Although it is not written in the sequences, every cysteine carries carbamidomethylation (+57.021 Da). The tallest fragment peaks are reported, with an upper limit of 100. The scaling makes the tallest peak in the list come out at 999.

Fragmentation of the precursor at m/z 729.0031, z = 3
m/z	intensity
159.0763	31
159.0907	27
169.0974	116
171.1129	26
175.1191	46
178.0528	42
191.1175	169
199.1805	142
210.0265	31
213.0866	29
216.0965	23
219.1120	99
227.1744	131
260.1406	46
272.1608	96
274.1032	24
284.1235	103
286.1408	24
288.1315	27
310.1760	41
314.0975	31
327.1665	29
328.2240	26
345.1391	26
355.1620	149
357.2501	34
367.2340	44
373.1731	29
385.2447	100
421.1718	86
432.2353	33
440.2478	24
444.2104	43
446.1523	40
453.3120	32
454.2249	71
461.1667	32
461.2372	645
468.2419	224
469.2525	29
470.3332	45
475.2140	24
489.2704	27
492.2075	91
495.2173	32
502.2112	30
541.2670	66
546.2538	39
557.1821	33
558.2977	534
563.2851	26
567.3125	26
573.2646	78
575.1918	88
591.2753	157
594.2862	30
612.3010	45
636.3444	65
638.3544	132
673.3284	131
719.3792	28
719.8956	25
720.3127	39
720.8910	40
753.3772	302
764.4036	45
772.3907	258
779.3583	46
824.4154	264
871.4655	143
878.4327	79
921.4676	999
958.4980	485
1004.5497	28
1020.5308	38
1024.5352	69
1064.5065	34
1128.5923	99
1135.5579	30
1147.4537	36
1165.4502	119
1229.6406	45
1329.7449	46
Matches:
1) AFSDAVENDTDVPADAVSAYK 0.99
PTMs: none
Molecular formula: C94H141N23O37
Theoretical neutral mass: 2183.9859 Da
Error: +0.7 ppm
Backbone bonds with an ion: 14 of 20
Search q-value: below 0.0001
From protein: Metal ABC transporter periplasmic protein (RAM_44635, A0A9R0UDR5)
Position in protein: 218-238
Protein's organism: Amycolatopsis mediterranei
Neutral mass: 2183.987 Da
Residues whose order the peaks leave open: A1-F2, S3-D4, N8-T10, S18-A19, Y20-K21
Interpreted peaks:
310.1760  y2+
468.2419  y4+
567.3125  y5+
638.3544  y6+
753.3772  y7+
824.4154  y8+
921.4676  y9+
461.2372  y9++
1020.5308  y10+
1135.5579  y11+
219.1120  b2+
421.1718  b4+
492.2075  b5+
591.2753  b6+
720.3127  b7+
1165.4502  b11+
288.1315  b3-H2O+
573.2646  b6-H2O+
1147.4537  b11-H2O+
191.1175  a2+
563.2851  a6+
159.0763  SA internal
169.0974  PA internal
171.1129  AV internal
274.1032  SDA internal
284.1235  PAD internal
286.1408  DAV internal
355.1620  PADA internal
373.1731  SDAV internal
446.1523  NDTD internal
454.2249  PADAV internal
Likely also present: LLTGISVVDPASQR/2 at m/z 728.41, with y1+ 175.1191, b2+ 227.1744, b3+ 328.2240, b4+ 385.2447, y5+ 558.2977, y6+ 673.3284, y7+ 772.3907, y8+ 871.4655, y9+ 958.4980, y11+ 1128.5923, y12+ 1229.6406

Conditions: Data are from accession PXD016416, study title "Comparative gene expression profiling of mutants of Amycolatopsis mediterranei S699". The sample originates from Amycolatopsis mediterranei S699. The sample: material: cells. For digestion, trypsin was used. Data acquired on Q Exactive.